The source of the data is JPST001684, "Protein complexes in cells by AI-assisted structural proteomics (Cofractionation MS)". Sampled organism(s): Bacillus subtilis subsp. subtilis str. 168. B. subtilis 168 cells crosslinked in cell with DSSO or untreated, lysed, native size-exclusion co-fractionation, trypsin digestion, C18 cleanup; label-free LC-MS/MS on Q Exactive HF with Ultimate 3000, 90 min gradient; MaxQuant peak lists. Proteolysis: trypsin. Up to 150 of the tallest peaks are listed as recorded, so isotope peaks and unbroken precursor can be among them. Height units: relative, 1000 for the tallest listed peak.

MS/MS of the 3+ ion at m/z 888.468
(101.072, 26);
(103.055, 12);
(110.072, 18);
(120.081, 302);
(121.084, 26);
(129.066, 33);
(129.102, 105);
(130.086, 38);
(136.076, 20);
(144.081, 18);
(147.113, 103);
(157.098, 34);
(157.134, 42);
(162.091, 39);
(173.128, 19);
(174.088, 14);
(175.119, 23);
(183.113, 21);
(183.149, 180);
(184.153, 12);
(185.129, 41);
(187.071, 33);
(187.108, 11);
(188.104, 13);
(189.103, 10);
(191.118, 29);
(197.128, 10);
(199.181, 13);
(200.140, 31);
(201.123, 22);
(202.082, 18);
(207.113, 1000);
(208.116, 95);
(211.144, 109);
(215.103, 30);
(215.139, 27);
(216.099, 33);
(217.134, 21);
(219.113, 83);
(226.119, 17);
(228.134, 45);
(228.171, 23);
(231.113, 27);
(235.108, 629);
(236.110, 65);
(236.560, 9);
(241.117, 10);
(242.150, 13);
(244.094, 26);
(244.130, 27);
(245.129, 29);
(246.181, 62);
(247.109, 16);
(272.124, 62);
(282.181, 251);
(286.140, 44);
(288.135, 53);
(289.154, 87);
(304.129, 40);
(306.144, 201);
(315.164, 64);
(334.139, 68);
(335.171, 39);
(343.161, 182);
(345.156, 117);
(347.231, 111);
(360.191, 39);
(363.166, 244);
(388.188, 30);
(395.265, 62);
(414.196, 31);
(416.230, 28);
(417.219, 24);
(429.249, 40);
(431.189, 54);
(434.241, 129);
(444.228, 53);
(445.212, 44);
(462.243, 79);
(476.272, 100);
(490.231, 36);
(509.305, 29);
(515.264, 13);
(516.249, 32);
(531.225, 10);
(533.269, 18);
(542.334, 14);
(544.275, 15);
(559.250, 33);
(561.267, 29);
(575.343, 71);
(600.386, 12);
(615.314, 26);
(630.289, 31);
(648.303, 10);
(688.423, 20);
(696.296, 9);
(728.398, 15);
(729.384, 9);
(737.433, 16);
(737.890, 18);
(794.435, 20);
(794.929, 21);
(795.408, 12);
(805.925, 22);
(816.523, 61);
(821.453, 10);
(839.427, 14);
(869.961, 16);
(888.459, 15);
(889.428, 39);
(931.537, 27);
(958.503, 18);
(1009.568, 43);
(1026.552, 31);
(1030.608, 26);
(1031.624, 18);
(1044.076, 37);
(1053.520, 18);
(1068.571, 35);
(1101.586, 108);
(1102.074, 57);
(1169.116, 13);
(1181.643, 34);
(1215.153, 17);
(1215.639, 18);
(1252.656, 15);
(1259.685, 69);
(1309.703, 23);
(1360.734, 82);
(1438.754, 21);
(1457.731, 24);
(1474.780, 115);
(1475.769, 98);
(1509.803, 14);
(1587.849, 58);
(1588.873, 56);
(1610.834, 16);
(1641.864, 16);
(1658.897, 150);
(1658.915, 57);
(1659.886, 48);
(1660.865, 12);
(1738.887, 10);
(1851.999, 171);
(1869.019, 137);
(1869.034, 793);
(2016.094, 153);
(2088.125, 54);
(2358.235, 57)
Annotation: 101.072 (AG-CO internal), 120.081 (immonium F), 121.084 (immonium F isotope), 129.066 (AG internal), 129.102 (y1-H2O), 130.086 (y1-NH3), 147.113 (y1), 157.098 (GV internal), 157.134 (IA-CO internal), 173.128 (TV-CO internal), 183.113 (TV-H2O internal), 183.149 (PI-CO internal), 184.153 (PI-CO internal isotope), 185.129 (IA internal), 187.071 (DA internal), 187.108 (VD-CO internal), 188.104 (NT-CO internal), 191.118 (FA-CO internal), 200.140 (LN-CO internal), 201.123 (TV internal), 207.113 (a2), 208.116 (a2 isotope), 211.144 (PI internal), 215.103 (VD internal), 216.099 (NT internal), 217.134 (FP-CO internal), 219.113 (FA internal), 228.134 (LN internal), 228.171 (y2-H2O), 235.108 (b2), 236.110 (b2 isotope), 244.130 (DK internal), 245.129 (FP internal), 246.181 (y2), 272.124 (GVD internal), 282.181 (PIA internal), 286.140 (VDA internal), 288.135 (b3-H2O), 306.144 (b3), 334.139 (DAF internal), 335.171 (a4), 343.161 (AGVD internal), 345.156 (b4-H2O), 347.231 (y3), 363.166 (b4), 395.265 (PIAL internal), 429.249 (AFPI internal), 444.228 (b5-H2O), 476.272 (y4), 509.305 (PIALN internal), 559.250 (b6-H2O), 575.343 (y5), 630.289 (b7-H2O), 648.303 (b7), 688.423 (y6), 729.384 (y13-NH3++), 737.890 (y13++), 794.435 (y14++), 816.523 (y7), 931.537 (y8), 1030.608 (y9), 1044.076 (y19++), 1101.586 (y20++), 1215.153 (y23++), 1259.685 (y11), 1360.734 (y12), 1457.731 (y13-NH3), 1474.780 (y13), 1587.849 (y14), 1641.864 (y15-NH3), 1658.897 (y15), 1851.999 (y17-NH3), 1869.034 (y17), 2016.094 (y18), 2358.235 (y22)
Top candidate: SFAGVDAFPIALNTNDVDKIVETVK
Probability: 0.99
Mods: none; Calculated mass: 2662.3854 Da; Intensity explained: 76%; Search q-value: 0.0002; Precursor neutral mass: 2662.382 Da